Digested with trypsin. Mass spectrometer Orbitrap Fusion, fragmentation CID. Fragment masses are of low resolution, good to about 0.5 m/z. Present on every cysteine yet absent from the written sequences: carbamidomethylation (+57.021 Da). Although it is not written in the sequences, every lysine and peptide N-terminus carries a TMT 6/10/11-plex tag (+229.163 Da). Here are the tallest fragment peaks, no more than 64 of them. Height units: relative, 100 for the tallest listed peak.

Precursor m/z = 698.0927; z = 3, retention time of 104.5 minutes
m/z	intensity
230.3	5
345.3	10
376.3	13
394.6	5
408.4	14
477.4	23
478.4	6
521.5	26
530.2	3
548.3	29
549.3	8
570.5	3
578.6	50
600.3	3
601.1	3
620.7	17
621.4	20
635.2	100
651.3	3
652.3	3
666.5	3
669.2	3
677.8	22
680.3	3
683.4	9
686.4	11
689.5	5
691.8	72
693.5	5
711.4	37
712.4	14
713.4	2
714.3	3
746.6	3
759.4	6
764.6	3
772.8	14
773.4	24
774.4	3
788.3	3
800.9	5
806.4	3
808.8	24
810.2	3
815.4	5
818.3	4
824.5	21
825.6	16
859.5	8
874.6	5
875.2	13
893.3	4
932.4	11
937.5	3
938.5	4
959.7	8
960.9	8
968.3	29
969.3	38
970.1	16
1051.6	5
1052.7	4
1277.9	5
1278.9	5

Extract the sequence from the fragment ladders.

For precursor m/z 698.0927 and charge 3+: neutral mass 2091.256 Da.

y series, C-terminal residue first, counted from water plus a proton (19.018):
y1 376.3: +357.3 = K(+229.16)
y2 477.4: +101.1 = T
y3 548.3: +70.9 = A
y4 711.4: +163.1 = Y
y5 824.5: +113.1 = L/I
y6 937.5: +113.0 = L/I
y7 1051.6: +114.1 = N
y9 1277.9: +226.3 = possibly E + P, or L/I + L/I
How far from the last y ion to MH+? 814.4 = an unresolved gap

b series read N-terminus first; origin at a proton (1.007):
b1 345.3: +344.3 = D with the terminal +229.16
b3 815.4: +470.1 = possibly K(+229.16) + L/I

Result: D[gap 470.1][gap 226.3]NLLYATK, incomplete where a mass is shown. Leu and Ile weigh the same, so both are written L.

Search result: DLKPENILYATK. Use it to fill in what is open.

470.1 Da is LK(+229.16), whose residues add up to 470.342.
226.3 Da is PE, whose residues add up to 226.095.
Total: 2091.255 Da calculated, 2091.256 Da from the precursor.

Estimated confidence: 0.99
Fragment annotation:
ion	m/z
b1	345.3
y1	376.3
b3++	408.4
y2	477.4
y2 M+1	478.4
b5++	521.5
y3	548.3
y3 M+1	549.3
b6++	578.6
b7++	635.2
y4-H2O	693.5
y4	711.4
y4 M+1	712.4
b9++	773.4
y5-H2O	806.4
b10++	808.8
b3	815.4
y5	824.5
y11++	874.6
y6	937.5
y7	1051.6
y7 M+1	1052.7
y9	1277.9
y9 M+1	1278.9